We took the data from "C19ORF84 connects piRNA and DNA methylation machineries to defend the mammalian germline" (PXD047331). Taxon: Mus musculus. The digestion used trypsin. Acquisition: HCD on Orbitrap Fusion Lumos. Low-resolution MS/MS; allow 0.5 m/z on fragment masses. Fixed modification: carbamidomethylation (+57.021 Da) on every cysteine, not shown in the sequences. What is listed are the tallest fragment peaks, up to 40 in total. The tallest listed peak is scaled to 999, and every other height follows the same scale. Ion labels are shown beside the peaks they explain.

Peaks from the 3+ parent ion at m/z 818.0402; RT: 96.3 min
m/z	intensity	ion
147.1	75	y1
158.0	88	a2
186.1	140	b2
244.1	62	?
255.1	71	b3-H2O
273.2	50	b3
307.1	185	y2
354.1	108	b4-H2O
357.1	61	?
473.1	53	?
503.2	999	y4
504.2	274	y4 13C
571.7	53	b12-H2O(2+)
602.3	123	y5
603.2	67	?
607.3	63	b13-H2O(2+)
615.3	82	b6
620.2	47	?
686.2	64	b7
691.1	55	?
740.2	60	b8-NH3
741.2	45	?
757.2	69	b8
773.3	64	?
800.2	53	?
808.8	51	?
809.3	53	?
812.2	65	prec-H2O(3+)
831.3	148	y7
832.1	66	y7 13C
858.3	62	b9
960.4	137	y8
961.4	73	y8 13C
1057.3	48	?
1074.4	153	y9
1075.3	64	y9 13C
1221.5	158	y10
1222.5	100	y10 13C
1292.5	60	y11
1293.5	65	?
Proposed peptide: NASVQDAATNSTAFNENDVPVCK - 0.99
Modified residues: only the fixed ones; Formula: C100H158N30O40S; Monoisotopic mass: 2451.0972 Da; Precursor mass error: +0.6 ppm; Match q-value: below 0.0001; From protein: Band 4.1-like protein 5 (Epb41l5, Q8BGS1); Position in protein: 587-609; Precursor neutral mass: 2451.099 Da; Order not fixed by the main ion series: N1-A2, V4-D6, N10-T12, N17-D18, P20-V21